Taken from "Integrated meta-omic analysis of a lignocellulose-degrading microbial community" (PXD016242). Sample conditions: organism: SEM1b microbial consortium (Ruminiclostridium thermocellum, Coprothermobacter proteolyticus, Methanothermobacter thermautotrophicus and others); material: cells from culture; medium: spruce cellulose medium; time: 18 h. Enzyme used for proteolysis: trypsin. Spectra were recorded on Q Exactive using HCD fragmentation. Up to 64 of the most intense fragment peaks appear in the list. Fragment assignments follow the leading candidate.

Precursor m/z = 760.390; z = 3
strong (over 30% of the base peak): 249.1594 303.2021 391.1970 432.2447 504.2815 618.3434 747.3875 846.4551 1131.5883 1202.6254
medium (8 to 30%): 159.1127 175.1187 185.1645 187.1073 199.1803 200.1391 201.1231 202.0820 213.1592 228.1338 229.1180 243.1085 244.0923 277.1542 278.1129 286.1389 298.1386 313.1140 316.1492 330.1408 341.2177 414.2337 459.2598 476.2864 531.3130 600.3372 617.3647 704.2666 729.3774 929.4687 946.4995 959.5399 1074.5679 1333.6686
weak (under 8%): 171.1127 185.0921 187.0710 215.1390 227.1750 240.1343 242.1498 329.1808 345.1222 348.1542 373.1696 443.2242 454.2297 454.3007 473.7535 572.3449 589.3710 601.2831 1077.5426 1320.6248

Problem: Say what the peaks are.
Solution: 159.1127 [int(SV-CO)], 185.1645 [int(IV-CO)], 187.0710 [int(EG)], 187.1073 [int(SV)], 199.1803 [int(LL-CO)], 200.1391 [int(NL-CO)], 201.1231 [int(LS)], 202.0820 [int(SN)], 213.1592 [int(IV)], 227.1750 [int(LL)], 228.1338 [int(NL)], 229.1180 [int(DI)], 243.1085 [int(NQ)], 244.0923 [int(AGD)], 249.1594 [a2], 277.1542 [b2], 278.1129 [int(YN)], 286.1389 [int(GDI)], 298.1386 [int(VES-H2O)], 303.2021 [y3], 316.1492 [int(VES)], 330.1408 [int(SNQ)], 341.2177 [int(NLL)], 373.1696 [int(SVEG)], 391.1970 [b3], 414.2337 [y4-H2O], 432.2447 [y4], 443.2242 [int(LSNQ)], 476.2864 [a4], 504.2815 [b4], 531.3130 [y5], 589.3710 [a5], 600.3372 [b5-NH3], 617.3647 [b5], 618.3434 [y6], 729.3774 [y7-H2O], 747.3875 [y7], 846.4551 [y8], 929.4687 [b8-NH3], 946.4995 [b8], 959.5399 [y9], 1074.5679 [y10], 1077.5426 [b9], 1131.5883 [y11], 1202.6254 [y12], 1320.6248 [b12], 1333.6686 [y13]

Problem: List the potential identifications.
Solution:
#1 IYNLLSNQMAGDIVESVEGVK	0.99

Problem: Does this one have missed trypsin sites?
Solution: It has none.

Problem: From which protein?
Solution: S-adenosylmethionine synthase (mat, O27429, Methanothermobacter thermautotrophicus), residues 316 to 336.

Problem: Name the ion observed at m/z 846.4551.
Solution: Ion: y8. m/z: 846.4551. Corresponds to the last 8 residues (VESVEGVK), charge 1+.

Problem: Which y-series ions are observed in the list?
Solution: y3, y4, y5, y6, y7, y8, y9, y10, y11, y12 and y13.